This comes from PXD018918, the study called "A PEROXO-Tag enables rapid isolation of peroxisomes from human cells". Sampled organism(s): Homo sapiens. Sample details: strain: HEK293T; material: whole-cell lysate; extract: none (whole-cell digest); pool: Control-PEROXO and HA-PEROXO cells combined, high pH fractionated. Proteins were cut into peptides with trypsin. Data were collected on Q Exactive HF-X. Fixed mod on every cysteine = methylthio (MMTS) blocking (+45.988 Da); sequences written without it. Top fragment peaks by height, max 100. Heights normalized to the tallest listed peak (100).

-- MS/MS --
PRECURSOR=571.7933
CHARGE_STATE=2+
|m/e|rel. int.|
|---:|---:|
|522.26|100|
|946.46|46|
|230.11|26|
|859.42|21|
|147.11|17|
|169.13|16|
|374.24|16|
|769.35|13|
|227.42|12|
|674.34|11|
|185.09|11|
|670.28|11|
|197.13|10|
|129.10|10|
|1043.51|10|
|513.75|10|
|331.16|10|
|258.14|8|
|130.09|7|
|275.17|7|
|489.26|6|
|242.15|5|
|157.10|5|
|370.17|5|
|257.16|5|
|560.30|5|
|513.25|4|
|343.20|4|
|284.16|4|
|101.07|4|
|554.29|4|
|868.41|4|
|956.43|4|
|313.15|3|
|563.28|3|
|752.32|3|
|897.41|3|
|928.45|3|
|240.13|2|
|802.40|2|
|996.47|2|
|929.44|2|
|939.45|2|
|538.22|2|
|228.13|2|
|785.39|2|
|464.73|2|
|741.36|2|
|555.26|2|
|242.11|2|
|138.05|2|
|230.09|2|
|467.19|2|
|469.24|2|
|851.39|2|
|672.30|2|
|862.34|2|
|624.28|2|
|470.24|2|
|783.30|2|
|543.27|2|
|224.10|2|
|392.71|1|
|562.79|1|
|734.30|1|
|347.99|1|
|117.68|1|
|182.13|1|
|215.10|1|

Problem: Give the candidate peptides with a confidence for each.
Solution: VPSGQNADVQK
Conf.: confident, 99%
Next best: none

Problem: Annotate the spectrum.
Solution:
147.11	y1
275.17	y2
374.24	y3
489.26	y4
560.30	y5
674.34	y6
802.40	y7
859.42	y8
946.46	y9
1043.51	y10
522.26	y10++
197.13	b2
284.16	b3
469.24	b5
769.35	b8
868.41	b9
996.47	b10
129.10	y1-H2O
130.09	y1-NH3
257.16	y2-H2O
258.14	y2-NH3
543.27	y5-NH3
785.39	y7-NH3
392.71	y7-H2O++
928.45	y9-H2O
929.44	y9-NH3
464.73	y9-H2O++
513.25	y10-H2O++
513.75	y10-NH3++
752.32	b8-NH3
851.39	b9-NH3
169.13	a2
562.79	precursor-H2O++
563.28	precursor-NH3++
157.10	internal PS-CO
185.09	internal PS
215.10	internal DV
228.13	internal VQ
370.17	internal PSGQ
101.07	Imm-Q